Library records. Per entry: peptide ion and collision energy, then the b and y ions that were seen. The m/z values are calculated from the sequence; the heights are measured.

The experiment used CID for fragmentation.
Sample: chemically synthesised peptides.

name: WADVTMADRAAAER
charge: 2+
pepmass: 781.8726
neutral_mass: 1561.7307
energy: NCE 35
moz: [258.1237, 373.1506, 375.1987, 430.2227, 446.2358, 472.2191, 495.7429, 517.2729, 546.2667, 559.2584, 573.2667, 595.8010, 653.3145, 673.3740, 688.8330, 704.3073, 890.3713, 1046.4724, 1117.5095, 1188.5466, 1259.5837, 1388.6263]
i: [2, 7, 2, 1, 3, 2, 2, 16, 4, 1, 4, 100, 14, 28, 3, 3, 8, 4, 2, 4, 3, 19]
assignment: ["b(2)", "b(3)", "y(3)", "y(8)(2+)", "y(4)", "b(4)", "y(9)(2+)", "y(5)", "y(10)(2+)", "b(10)(2+)", "b(5)", "y(11)(2+)", "y(12)(2+)", "y(6)", "y(13)(2+)", "b(6)", "b(8)", "b(9)", "b(10)", "b(11)", "b(12)", "b(13)"]

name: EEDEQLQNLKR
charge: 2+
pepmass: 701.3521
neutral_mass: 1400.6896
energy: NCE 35
moz: [259.0925, 303.2139, 374.1194, 386.2454, 416.2980, 450.2747, 503.1620, 514.7960, 530.3409, 572.3094, 614.2962, 631.2206, 636.8307, 658.3995, 744.3046, 771.4835, 872.3632, 899.5421, 986.4061, 1028.5847, 1099.4902, 1143.6117, 1227.5852]
i: [5, 19, 5, 3, 15, 12, 7, 93, 58, 100, 9, 7, 35, 82, 13, 69, 4, 43, 3, 14, 12, 13, 4]
assignment: ["b(2)", "y(2)", "b(3)", "y(6)(2+)", "y(3)", "y(7)(2+)", "b(4)", "y(8)(2+)", "y(4)", "y(9)(2+)", "b(10)(2+)", "b(5)", "y(10)(2+)", "y(5)", "b(6)", "y(6)", "b(7)", "y(7)", "b(8)", "y(8)", "b(9)", "y(9)", "b(10)"]

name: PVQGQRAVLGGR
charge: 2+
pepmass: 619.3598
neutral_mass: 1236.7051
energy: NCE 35
moz: [175.1190, 197.1284, 232.1404, 289.1619, 325.1870, 364.7299, 369.2063, 382.2085, 402.2459, 418.7405, 428.7592, 457.2700, 475.2825, 501.3144, 503.7932, 510.2671, 521.2993, 532.3040, 570.8334, 572.3515, 666.3682, 728.4526, 737.4053, 836.4737, 856.5112, 913.5327, 949.5578, 1006.5792, 1041.5912, 1063.6007]
i: [6, 20, 4, 40, 37, 1, 10, 4, 69, 9, 9, 21, 10, 44, 63, 9, 41, 9, 23, 100, 43, 6, 23, 76, 6, 10, 56, 31, 3, 74]
assignment: ["y(1)", "b(2)", "y(2)", "y(3)", "b(3)", "y(7)(2+)", "b(7)(2+)", "b(4)", "y(4)", "b(8)(2+)", "y(8)(2+)", "y(9)(2+)", "b(9)(2+)", "y(5)", "b(10)(2+)", "b(5)", "y(10)(2+)", "b(11)(2+)", "y(11)(2+)", "y(6)", "b(6)", "y(7)", "b(7)", "b(8)", "y(8)", "y(9)", "b(9)", "b(10)", "y(10)", "b(11)"]

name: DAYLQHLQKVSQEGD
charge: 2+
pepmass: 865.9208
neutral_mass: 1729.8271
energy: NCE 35
moz: [320.1089, 350.1347, 381.6851, 445.7143, 448.1674, 463.2187, 485.2431, 535.1995, 549.2905, 570.7858, 591.2773, 598.8248, 634.2679, 634.8151, 642.3408, 691.3572, 706.3701, 728.3362, 762.3629, 770.8914, 772.8888, 799.4021, 808.4073, 841.4203, 890.4214, 969.4789, 1003.5055, 1097.5739, 1140.5643, 1196.6422, 1268.6229, 1283.6743, 1381.7070, 1411.7328]
i: [6, 20, 1, 2, 9, 11, 2, 29, 4, 8, 6, 11, 19, 5, 7, 19, 29, 34, 78, 74, 30, 53, 100, 66, 17, 91, 41, 38, 57, 50, 9, 27, 5, 6]
assignment: ["y(3)", "b(3)", "y(7)(2+)", "y(8)(2+)", "y(4)", "b(4)", "b(8)(2+)", "y(5)", "b(9)(2+)", "y(10)(2+)", "b(5)", "b(10)(2+)", "y(6)", "y(11)(2+)", "b(11)(2+)", "y(12)(2+)", "b(12)(2+)", "b(6)", "y(7)", "b(13)(2+)", "y(13)(2+)", "b(14)(2+)", "y(14)(2+)", "b(7)", "y(8)", "b(8)", "y(9)", "b(9)", "y(10)", "b(10)", "y(11)", "b(11)", "y(12)", "b(12)"]

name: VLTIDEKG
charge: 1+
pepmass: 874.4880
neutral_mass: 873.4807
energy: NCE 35
moz: [314.2074, 333.1768, 427.2915, 448.2038, 542.3184, 561.2878, 662.3356, 671.3610, 775.4196, 799.4560]
i: [12, 23, 11, 36, 29, 19, 61, 49, 5, 100]
assignment: ["b(3)", "y(3)", "b(4)", "y(4)", "b(5)", "y(5)", "y(6)", "b(6)", "y(7)", "b(7)"]

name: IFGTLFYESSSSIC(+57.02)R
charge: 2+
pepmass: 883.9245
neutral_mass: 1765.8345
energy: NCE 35
moz: [261.1598, 318.1812, 335.1496, 419.2289, 448.2337, 532.3130, 535.2657, 544.7375, 618.2717, 622.2977, 674.8137, 679.3813, 709.3298, 725.3376, 753.8483, 796.3618, 827.3825, 842.4447, 925.4044, 971.4873, 1058.5193, 1088.4677, 1145.5514, 1232.5834, 1235.5361, 1319.6154, 1348.6201, 1432.6995, 1449.6678, 1506.6893, 1592.7301]
i: [2, 2, 15, 7, 10, 10, 31, 1, 2, 33, 2, 15, 36, 1, 11, 61, 17, 13, 60, 13, 6, 96, 7, 5, 100, 2, 22, 3, 5, 15, 5]
assignment: ["b(2)", "b(3)", "y(2)", "b(4)", "y(3)", "b(5)", "y(4)", "y(9)(2+)", "y(10)(2+)", "y(5)", "y(11)(2+)", "b(6)", "y(6)", "y(12)(2+)", "y(13)(2+)", "y(7)", "y(14)(2+)", "b(7)", "y(8)", "b(8)", "b(9)", "y(9)", "b(10)", "b(11)", "y(10)", "b(12)", "y(11)", "b(13)", "y(12)", "y(13)", "b(14)"]

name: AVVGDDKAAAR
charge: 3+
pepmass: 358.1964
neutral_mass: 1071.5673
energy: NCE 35
moz: [171.1128, 270.1812, 316.1797, 317.1932, 402.2039, 442.2296, 451.7382, 501.2724]
i: [9, 2, 3, 1, 8, 1, 100, 2]
assignment: ["b(2)", "b(3)", "y(6)(2+)", "y(3)", "y(8)(2+)", "b(5)", "y(9)(2+)", "y(10)(2+)"]

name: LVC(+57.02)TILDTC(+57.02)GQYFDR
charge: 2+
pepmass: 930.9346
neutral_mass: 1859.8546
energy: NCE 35
moz: [290.1459, 373.1904, 437.2143, 474.2381, 523.7216, 581.2351, 587.3221, 600.2776, 637.7772, 694.3192, 700.4062, 728.3362, 744.8430, 785.3577, 815.4332, 824.8583, 874.3925, 916.4808, 945.3883, 1046.4360, 1076.5115, 1133.5330, 1161.4629, 1261.5916, 1274.5470, 1387.6311, 1424.6549, 1488.6787, 1571.7233, 1648.7094, 1686.7502]
i: [5, 9, 26, 11, 2, 2, 30, 61, 4, 2, 25, 10, 1, 54, 27, 40, 2, 20, 35, 42, 17, 3, 89, 32, 100, 13, 15, 9, 9, 1, 5]
assignment: ["y(2)", "b(3)", "y(3)", "b(4)", "y(8)(2+)", "y(9)(2+)", "b(5)", "y(4)", "y(10)(2+)", "y(11)(2+)", "b(6)", "y(5)", "y(12)(2+)", "y(6)", "b(7)", "y(13)(2+)", "y(14)(2+)", "b(8)", "y(7)", "y(8)", "b(9)", "b(10)", "y(9)", "b(11)", "y(10)", "y(11)", "b(12)", "y(12)", "b(13)", "y(13)", "b(14)"]